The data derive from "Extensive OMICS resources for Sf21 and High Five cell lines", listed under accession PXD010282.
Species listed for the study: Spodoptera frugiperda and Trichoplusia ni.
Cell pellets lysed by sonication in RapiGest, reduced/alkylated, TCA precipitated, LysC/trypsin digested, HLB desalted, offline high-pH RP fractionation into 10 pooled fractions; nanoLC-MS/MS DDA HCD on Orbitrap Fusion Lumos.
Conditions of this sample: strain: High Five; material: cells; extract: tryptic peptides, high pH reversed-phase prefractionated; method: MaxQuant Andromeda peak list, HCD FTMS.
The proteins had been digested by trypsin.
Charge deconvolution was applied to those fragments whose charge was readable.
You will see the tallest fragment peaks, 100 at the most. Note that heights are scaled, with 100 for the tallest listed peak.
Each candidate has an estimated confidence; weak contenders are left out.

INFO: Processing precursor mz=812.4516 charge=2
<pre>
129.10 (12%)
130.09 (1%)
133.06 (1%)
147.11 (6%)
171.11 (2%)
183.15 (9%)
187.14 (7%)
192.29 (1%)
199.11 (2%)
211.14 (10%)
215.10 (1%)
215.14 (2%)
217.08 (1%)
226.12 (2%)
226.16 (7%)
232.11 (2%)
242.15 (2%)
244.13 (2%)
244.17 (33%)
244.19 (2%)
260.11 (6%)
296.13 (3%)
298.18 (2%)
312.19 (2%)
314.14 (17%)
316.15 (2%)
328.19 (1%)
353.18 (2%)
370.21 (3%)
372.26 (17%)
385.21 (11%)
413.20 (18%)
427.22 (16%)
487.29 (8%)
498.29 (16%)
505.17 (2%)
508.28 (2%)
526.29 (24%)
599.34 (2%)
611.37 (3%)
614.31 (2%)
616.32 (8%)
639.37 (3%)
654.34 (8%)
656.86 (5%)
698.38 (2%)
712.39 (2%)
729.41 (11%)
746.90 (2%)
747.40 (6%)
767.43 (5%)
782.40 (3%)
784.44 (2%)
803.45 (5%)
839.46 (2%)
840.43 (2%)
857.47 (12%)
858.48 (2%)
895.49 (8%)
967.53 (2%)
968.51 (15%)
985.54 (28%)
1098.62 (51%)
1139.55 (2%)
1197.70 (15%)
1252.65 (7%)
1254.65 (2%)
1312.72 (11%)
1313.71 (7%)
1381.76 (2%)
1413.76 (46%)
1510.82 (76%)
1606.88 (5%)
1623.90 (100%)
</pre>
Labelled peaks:
| m/z | ion |
|---|---|
| 147.11 | y_1 |
| 244.17 | y_2 |
| 372.26 | y_3 |
| 487.29 | y_4 |
| 616.32 | y_5 |
| 729.41 | y_6 |
| 857.47 | y_7 |
| 985.54 | y_8 |
| 1098.62 | y_9 |
| 1197.70 | y_10 |
| 599.34 | y_10^2 |
| 1312.72 | y_11 |
| 656.86 | y_11^2 |
| 1413.76 | y_12 |
| 1510.82 | y_13 |
| 211.14 | b_2 |
| 312.19 | b_3 |
| 427.22 | b_4 |
| 526.29 | b_5 |
| 639.37 | b_6 |
| 767.43 | b_7 |
| 895.49 | b_8 |
| 1252.65 | b_11 |
| 129.10 | y_1-H2O |
| 130.09 | y_1-NH3 |
| 226.16 | y_2-H2O |
| 712.39 | y_6-NH3 |
| 839.46 | y_7-H2O |
| 840.43 | y_7-NH3 |
| 967.53 | y_8-H2O |
| 968.51 | y_8-NH3 |
| 698.38 | y_12-H2O^2 |
| 746.90 | y_13-H2O^2 |
| 747.40 | y_13-NH3^2 |
| 508.28 | b_5-H2O |
| 183.15 | a_2 |
| 498.29 | a_5 |
| 611.37 | a_6 |
| 803.45 | prec-H2O^2 |
| 1623.90 | prec |
| 171.11 | internal PT-CO |
| 199.11 | internal PT |
| 215.10 | internal DV |
| 217.08 | internal TD |
| 242.15 | internal LQ |
| 296.13 | internal PTD-H2O |
| 314.14 | internal PTD |
| 316.15 | internal TDV |
| 328.19 | internal DVL |
| 370.21 | internal LQQ |
| 413.20 | internal PTDV |
| 654.34 | internal PTDVLQ |
Possible peptides:
  LPTDVLQQLEDKPK (confidence 99%)
Precursor mass error: +0.4 ppm | Intensity explained: 91% | Cleavages seen: 13 of 13 | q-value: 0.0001 | Observed mass: 1622.889 Da